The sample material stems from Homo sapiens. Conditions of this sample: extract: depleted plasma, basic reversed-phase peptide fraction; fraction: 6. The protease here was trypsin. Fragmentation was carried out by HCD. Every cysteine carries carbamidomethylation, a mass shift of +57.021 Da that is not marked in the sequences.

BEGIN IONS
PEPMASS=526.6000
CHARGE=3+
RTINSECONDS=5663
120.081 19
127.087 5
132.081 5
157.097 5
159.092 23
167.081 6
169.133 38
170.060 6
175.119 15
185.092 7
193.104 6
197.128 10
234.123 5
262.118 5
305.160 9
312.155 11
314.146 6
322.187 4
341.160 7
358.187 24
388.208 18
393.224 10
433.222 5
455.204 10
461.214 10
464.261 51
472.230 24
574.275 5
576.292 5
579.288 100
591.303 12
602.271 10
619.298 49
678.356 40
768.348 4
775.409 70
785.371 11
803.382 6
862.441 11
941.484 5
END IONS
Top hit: (carb)-WKNFPSPVDAAFR
Estimated probability: 0.99
Alternatives: none found
Theoretical neutral mass: 1576.7787 Da
Bond coverage: 11 of 12
Protein match: Hemopexin (HPX, P02790)
Measured neutral mass: 1576.778 Da
Order not fixed by the main ion series: W1-K2
Labelled peaks:
120.081 → imm F
157.097 → PS-CO internal
159.092 → imm W
167.081 → PS-H2O internal
169.133 → PV-CO internal
175.119 → y1
185.092 → PS internal
197.128 → PV internal
234.123 → NF-CO internal
262.118 → NF internal
305.160 → y2-NH3
312.155 → PVD internal
322.187 → y2
341.160 → b2-NH3
358.187 → b2
388.208 → y7^2
393.224 → y3
455.204 → b3-NH3
464.261 → y4
472.230 → b3
579.288 → y5
591.303 → a4
602.271 → b4-NH3
619.298 → b4
678.356 → y6
775.409 → y7
785.371 → b6-H2O
803.382 → b6
862.441 → y8
941.484 → y9-H2O